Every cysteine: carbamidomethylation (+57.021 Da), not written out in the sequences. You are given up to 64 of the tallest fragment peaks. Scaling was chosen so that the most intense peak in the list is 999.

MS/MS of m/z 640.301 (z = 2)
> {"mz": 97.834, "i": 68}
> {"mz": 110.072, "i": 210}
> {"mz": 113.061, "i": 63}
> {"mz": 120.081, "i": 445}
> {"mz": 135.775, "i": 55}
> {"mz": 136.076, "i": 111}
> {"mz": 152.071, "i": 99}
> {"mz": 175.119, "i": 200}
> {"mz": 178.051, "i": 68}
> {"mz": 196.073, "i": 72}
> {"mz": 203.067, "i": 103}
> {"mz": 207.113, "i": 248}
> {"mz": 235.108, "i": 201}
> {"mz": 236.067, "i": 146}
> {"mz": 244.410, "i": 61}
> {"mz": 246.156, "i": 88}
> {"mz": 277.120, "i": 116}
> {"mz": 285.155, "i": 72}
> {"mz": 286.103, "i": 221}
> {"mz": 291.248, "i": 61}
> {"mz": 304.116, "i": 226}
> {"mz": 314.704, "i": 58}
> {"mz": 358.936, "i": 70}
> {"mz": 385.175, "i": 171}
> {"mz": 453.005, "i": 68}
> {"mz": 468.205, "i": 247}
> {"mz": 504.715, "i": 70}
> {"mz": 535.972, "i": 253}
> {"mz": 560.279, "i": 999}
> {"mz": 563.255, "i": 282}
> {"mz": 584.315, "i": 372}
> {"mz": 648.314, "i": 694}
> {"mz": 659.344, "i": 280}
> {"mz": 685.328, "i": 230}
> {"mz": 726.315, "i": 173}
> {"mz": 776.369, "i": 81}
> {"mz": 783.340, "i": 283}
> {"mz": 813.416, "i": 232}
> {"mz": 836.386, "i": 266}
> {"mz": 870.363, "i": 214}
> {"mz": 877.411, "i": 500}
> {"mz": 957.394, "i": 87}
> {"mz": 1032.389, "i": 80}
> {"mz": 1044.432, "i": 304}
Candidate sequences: {"SDTVTQPTAGM(ox)R": 0.99}
Modified residues: oxidation on M11
Molecular formula: C50H86N16O21S
Calculated monoisotopic mass: 1278.5874 Da
Explained intensity: 29%
Observed mass: 1278.587 Da
Order taken from the database: S1-D2, P7-M11
Interpreted peaks: y1+ 175.12, b2+ 203.07, b3-H2O+ 286.10, b3+ 304.12, b4-H2O+ 385.18, y6-CH4SO+ 584.32, y6+ 648.31, y7+ 776.37, y8+ 877.41

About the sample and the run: This one is from Pseudomonas aeruginosa BWHPSA046. Experimental condition: strain: PAO1; material: total cell lysate; extract: streptavidin enrichment of desthiobiotin-clicked proteins. Protease: trypsin. The mass spectrometer used for acquisition was Q Exactive Plus. Fragment m/z values are singly charged equivalents where a charge could be assigned, and as recorded otherwise.